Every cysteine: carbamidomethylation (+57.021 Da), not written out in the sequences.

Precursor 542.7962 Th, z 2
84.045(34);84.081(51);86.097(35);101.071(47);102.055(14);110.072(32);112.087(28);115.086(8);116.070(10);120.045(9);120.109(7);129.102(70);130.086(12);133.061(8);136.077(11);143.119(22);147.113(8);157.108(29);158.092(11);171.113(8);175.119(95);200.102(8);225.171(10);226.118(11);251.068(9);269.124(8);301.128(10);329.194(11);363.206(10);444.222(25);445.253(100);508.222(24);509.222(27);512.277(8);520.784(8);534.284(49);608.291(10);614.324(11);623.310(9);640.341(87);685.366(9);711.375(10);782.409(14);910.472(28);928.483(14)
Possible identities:
1) RLTGPDAAQR (very strong, 99%)
Molecular formula: C44H77N17O15; Monoisotopic mass: 1083.5785 Da; Mass error: -0.6 ppm; Bonds covered: 5 of 9; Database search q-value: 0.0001; Neutral mass: 1083.578 Da
Peak identities:
m/z 84.05: immonium Q-NH3
m/z 86.10: immonium L/I
m/z 101.07: immonium Q
m/z 112.09: immonium R-NH3
m/z 157.11: y1-H2O+
m/z 158.09: y1-NH3+
m/z 175.12: y1+
m/z 200.10: AQ internal
m/z 445.25: y4+
m/z 534.28: precursor-NH3++
m/z 623.31: b6-NH3+
m/z 640.34: b6+
m/z 711.38: b7+
m/z 782.41: b8+
m/z 910.47: b9+
m/z 928.48: y9+

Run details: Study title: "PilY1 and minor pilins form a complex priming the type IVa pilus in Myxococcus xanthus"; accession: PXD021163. Sample organism: Myxococcus xanthus DK 1622. Digestion of the proteins employed trypsin. For these measurements the instrument was Q Exactive.